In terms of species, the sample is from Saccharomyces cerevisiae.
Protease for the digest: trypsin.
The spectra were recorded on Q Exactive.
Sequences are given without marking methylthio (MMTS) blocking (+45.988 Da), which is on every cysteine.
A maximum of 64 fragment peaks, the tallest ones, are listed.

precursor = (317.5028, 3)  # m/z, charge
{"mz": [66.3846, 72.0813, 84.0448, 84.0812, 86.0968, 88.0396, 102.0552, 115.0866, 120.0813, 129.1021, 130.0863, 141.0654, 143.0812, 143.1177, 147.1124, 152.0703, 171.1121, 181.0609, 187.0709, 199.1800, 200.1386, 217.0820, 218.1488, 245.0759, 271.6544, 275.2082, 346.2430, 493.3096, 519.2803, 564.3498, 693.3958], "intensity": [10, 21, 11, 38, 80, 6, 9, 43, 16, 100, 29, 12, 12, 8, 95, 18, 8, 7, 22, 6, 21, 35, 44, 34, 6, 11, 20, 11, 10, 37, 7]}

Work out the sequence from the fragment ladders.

Precursor: m/z 317.5028; charge: 3+; neutral mass: 949.487 Da.

The y-ion series, read from the C-terminus, with a start of 19.018 (water plus a proton):
y1 147.1124: +128.0946 = K
y2 275.2082: +128.0958 = K
y3 346.2430: +71.0348 = A
y4 493.3096: +147.0666 = F
y5 564.3498: +71.0402 = A
y6 693.3958: +129.0460 = E
The gap from the last y ion to the whole peptide (MH+) is 257.10, which corresponds to a gap (could be A + W, or E + Q, in either order)

Reading, N- to C-terminus: [257.10 Da]EAFAKK (unresolved stretches are given as masses).

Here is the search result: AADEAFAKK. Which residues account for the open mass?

257.10 = AAD (calculated 257.101)
The peptide's calculated mass is 949.487 Da.

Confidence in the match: 0.99
Assigned peaks: y(1) = 147.1124 | y(2) = 275.2082 | y(3) = 346.2430 | y(4) = 493.3096 | y(5) = 564.3498 | y(6) = 693.3958 | b(2) = 143.0812 | y(1)-H2O = 129.1021 | y(1)-NH3 = 130.0863 | a(2) = 115.0866 | imm E-H2O = 84.0448 | imm K-NH3 = 84.0812 | imm D = 88.0396 | imm E = 102.0552 | imm F = 120.0813